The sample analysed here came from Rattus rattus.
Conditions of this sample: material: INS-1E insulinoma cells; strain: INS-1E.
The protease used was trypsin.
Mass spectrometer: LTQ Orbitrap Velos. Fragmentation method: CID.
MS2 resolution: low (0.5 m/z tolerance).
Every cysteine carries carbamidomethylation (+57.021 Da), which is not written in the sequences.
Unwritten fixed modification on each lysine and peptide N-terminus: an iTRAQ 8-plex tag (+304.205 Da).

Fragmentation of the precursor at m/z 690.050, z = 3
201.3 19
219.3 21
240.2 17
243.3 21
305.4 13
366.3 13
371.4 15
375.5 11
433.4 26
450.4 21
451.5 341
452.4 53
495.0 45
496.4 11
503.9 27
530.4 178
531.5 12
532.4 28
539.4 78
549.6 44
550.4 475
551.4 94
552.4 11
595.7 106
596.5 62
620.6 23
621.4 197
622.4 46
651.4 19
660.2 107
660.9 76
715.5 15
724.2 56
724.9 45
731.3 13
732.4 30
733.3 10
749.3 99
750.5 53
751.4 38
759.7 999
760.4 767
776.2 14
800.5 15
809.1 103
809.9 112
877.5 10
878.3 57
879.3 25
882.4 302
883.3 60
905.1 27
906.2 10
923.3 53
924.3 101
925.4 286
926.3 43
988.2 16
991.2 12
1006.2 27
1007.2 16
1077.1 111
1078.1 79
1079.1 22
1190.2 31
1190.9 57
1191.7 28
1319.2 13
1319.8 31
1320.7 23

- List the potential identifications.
  QVDEETALEQAVK
Estimated probability: 0.99

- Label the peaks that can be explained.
  y1 (451.5); y2 (550.4); y3 (621.4); y4 (749.3); b6 2+ (503.9); b7 2+ (539.4); b8 2+ (595.7); b9 (1319.8); b9 2+ (660.2); b11 2+ (759.7); y4-NH3 (732.4); b7-H2O 2+ (530.4); y1 isotope (452.4); y2 isotope (551.4); y3 isotope (622.4); y4-NH3 isotope (733.3); b9 isotope (1320.7)

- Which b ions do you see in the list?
  b6, b7, b8, b9 and b11.

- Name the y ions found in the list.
  y1, y2, y3 and y4.

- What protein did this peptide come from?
  Calcineurin-binding protein cabin-1 (Cabin1, O88480, Rattus norvegicus), residues 1894 to 1906.